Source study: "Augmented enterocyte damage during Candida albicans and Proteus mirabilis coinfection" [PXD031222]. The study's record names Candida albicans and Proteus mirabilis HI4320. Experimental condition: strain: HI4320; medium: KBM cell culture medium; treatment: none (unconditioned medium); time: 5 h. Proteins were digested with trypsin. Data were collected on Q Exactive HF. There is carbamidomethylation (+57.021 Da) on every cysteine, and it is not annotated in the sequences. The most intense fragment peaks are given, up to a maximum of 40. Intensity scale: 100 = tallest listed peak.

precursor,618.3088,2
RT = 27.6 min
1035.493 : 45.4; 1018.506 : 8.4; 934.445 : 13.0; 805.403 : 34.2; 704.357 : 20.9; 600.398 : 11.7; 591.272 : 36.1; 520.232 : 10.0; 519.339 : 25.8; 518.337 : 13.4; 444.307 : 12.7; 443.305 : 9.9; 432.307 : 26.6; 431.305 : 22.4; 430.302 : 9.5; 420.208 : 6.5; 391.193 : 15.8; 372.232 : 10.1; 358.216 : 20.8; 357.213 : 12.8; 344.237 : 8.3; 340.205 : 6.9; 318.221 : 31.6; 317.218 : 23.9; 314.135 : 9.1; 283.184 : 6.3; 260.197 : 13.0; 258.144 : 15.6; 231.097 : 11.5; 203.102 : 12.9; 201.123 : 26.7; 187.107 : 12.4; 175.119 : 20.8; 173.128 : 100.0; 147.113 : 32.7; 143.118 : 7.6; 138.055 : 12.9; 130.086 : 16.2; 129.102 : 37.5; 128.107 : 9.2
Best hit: TVTETLAESER (99%)
Mods: none | Molecular formula: C50H86N14O22 | Precursor mass error: -0.9 ppm | Neutral mass: 1234.603 Da | Stretches of unproven order: T1-V2, S9-E10
Peak assignments:
173.128,a2
175.119,y1
201.123,b2
203.102,internal TE-CO
231.097,internal TE
391.193,y3
520.232,y4
591.272,y5
704.357,y6
805.403,y7
934.445,y8
1035.493,y9